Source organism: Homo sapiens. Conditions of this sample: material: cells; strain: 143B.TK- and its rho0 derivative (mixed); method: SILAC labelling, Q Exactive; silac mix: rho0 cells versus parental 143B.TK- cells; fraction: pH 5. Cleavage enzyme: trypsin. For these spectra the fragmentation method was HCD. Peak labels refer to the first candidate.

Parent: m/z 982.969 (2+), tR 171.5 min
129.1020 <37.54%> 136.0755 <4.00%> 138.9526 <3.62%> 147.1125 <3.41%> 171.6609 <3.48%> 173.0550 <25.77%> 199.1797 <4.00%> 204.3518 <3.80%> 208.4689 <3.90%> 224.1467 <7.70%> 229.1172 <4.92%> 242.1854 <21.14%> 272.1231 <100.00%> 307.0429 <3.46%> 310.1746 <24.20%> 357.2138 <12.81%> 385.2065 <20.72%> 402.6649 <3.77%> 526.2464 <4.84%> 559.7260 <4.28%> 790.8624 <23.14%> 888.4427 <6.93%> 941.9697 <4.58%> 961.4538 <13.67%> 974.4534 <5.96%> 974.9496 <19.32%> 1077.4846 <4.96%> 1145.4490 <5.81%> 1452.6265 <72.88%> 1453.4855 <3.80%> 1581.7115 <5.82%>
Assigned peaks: y1-H2O (129.1020), immonium Y (136.0755), y1 (147.1125), b1 (173.0550), int IK (242.1854), b2 (272.1231), y2 (310.1746), a3 (357.2138), b3 (385.2065), y4 (526.2464), y12²⁺ (790.8624), b7 (888.4427), parent-NH3²⁺ (974.4534), y8 (1077.4846), y11 (1452.6265)
Assignment: [Carbamyl]-EVIKPYDWTYTTDYK, probability 0.99
Formula: C92H129N19O29 | Explained intensity: 79% | Precursor neutral mass: 1963.923 Da | Residues whose order the peaks leave open: P5-D7, W8-T11, T12-D13